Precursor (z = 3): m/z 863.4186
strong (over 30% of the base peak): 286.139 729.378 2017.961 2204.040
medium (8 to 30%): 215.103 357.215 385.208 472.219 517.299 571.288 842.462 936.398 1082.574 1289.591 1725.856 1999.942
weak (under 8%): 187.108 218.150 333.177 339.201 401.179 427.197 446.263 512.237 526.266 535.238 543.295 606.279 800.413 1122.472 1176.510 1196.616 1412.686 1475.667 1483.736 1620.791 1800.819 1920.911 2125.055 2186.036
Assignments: y2 (218.150), y3 (333.177), y4 (446.263), y5 (517.299), y7 (729.378), y8 (842.462), y10 (1082.574), y11 (1196.616), y13 (1412.686), y14 (1483.736), y15 (1620.791), y18 (1920.911), y19 (2017.961), y20 (2204.040), b2 (215.103), b3 (286.139), b4 (385.208), b5 (571.288), y19-H2O (1999.942), y20-H2O (2186.036), a2 (187.108), a4 (357.215), a5 (543.295), internal-DAVW (472.219), internal-PDALD (512.237), internal-PGWGH (535.238), internal-PGWGHA (606.279)
Sequences that fit:
1) VDAVWPGWGHASENPE(+14.02)LPDALDAK | 0.90
Formula: C117H170N30O37; Theoretical neutral mass: 2587.2343 Da; Mass error: -0.1 ppm; Bonds covered: 16 of 23; Neutral mass: 2587.234 Da; Residues the ladder does not order: V1-D2, G7-G9, S12-E13, P15-E16, P18-D19, A23-K24

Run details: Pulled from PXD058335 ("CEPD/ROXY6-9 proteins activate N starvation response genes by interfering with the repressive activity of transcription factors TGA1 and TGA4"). Sampled organism(s): Arabidopsis thaliana. The sample: strain: Col-0; material: root; treatment: biotin 150 µM, 1 h; extract: streptavidin pull-down of biotinylated proteins. The peptides result from digestion with trypsin. MS instrument: Q Exactive HF. Where isotope peaks gave a fragment's charge, it was converted to its singly charged m/z.